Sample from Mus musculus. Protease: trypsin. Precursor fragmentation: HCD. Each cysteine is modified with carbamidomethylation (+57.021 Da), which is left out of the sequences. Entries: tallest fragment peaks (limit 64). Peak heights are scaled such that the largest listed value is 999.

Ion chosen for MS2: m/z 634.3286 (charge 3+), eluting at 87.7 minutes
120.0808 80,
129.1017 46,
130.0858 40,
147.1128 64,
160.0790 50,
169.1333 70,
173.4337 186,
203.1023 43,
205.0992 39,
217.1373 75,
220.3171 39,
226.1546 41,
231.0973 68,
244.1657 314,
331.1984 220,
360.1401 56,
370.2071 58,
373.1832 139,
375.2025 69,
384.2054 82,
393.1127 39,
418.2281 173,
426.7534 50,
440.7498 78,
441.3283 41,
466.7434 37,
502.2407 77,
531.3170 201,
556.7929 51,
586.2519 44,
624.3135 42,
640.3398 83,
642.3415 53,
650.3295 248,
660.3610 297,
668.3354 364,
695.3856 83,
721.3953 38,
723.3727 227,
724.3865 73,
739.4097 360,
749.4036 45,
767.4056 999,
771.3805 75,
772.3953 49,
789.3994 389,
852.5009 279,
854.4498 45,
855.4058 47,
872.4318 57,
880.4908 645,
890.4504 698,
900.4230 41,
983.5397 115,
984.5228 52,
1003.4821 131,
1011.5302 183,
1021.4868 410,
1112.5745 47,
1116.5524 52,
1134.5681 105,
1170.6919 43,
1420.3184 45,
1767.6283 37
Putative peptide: SERPPTVLMTEELSSPK
Confidence: near certain, 99%
Close rivals: -
Molecular formula: C81H137N21O29S
Calculated mass: 1899.9612 Da
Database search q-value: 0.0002
Order taken from the database: S1-R3, P4-T6
Annotated peaks: 129.1017: y(1)-18, 130.0858: y(1)-17, 147.1128: y(1), 203.1023: int. TE-28, 226.1546: y(2)-18, 231.0973: int. TE, 244.1657: y(2), 331.1984: y(3), 360.1401: int. TEE, 373.1832: b(3), 375.2025: b(7)-18^2, 384.2054: b(7)^2, 418.2281: y(4), 440.7498: b(8)^2, 502.2407: y(9)-18^2, 531.3170: y(5), 556.7929: b(10)^2, 640.3398: a(6), 642.3415: y(6)-18, 650.3295: b(6)-18, 660.3610: y(6), 668.3354: b(6), 739.4097: a(7), 749.4036: b(7)-18, 767.4056: b(7), 771.3805: y(7)-18, 789.3994: y(7), 872.4318: y(8)-18, 880.4908: b(8), 890.4504: y(8), 983.5397: a(9), 1003.4821: y(9)-18, 1011.5302: b(9), 1021.4868: y(9), 1112.5745: b(10), 1116.5524: y(10)-18, 1134.5681: y(10)